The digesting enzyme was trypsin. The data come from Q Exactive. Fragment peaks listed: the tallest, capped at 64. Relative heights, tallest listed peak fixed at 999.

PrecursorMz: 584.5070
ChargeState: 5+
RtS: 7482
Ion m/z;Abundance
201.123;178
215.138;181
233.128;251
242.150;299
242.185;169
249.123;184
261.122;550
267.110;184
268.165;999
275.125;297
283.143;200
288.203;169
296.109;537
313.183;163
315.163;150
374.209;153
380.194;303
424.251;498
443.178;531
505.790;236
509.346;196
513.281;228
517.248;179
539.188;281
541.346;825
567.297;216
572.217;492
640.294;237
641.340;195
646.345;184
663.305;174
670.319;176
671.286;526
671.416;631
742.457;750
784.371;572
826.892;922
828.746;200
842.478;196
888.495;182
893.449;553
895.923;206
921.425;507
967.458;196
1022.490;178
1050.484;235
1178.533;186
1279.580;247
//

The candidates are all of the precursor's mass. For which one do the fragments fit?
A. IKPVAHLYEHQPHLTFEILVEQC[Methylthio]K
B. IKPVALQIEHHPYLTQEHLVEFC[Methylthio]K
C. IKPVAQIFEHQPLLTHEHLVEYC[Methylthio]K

B.

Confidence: 99%
Annotation: b2 (242.185), internal PVA (268.165), y2 (296.109), internal PYL (374.209), internal IEH (380.194), y3 (443.178), b5 (509.346), internal IEHH (517.248), y4 (572.217), y10++ (640.294), y5 (671.286), y6 (784.371), y13++ (826.892), y7 (921.425), y8 (1050.484), y9 (1178.533), y10 (1279.580)